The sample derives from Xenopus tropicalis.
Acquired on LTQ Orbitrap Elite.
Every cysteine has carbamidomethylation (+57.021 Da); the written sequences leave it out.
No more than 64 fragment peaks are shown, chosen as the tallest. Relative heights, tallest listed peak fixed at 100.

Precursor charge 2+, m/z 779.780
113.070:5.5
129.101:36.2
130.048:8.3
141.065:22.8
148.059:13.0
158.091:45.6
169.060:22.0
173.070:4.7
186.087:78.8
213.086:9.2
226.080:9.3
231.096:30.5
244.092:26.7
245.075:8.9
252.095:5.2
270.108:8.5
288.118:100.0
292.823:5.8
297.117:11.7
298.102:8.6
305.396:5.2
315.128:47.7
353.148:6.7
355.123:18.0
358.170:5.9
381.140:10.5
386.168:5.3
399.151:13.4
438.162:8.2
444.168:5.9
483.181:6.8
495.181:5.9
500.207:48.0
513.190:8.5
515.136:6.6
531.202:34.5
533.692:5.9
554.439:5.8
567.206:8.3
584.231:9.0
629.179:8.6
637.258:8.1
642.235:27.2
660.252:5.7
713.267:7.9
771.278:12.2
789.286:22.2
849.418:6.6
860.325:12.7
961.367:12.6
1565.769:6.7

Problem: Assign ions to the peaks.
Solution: y1 (148.059), y4 (515.136), y5 (629.179), b2 (186.087), b3 (315.128), b5 (500.207), y1-H2O (130.048), y2-H3PO4 (231.096), y3-H3PO4 (288.118), y5-H3PO4 (531.202), y7-H3PO4 (789.286), y8-H3PO4 (860.325), y9-H3PO4 (961.367), b2-NH3 (169.060), b3-H2O (297.117), b3-NH3 (298.102), b5-NH3 (483.181), b6-NH3 (584.231), a2 (158.091), internal EN-H2O (226.080), internal EN (244.092), internal NATA (358.170), internal AENA (386.168), internal AEEN (444.168)

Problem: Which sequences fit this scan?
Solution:
- NAENATAEENEGT[+79.9663]E (99%)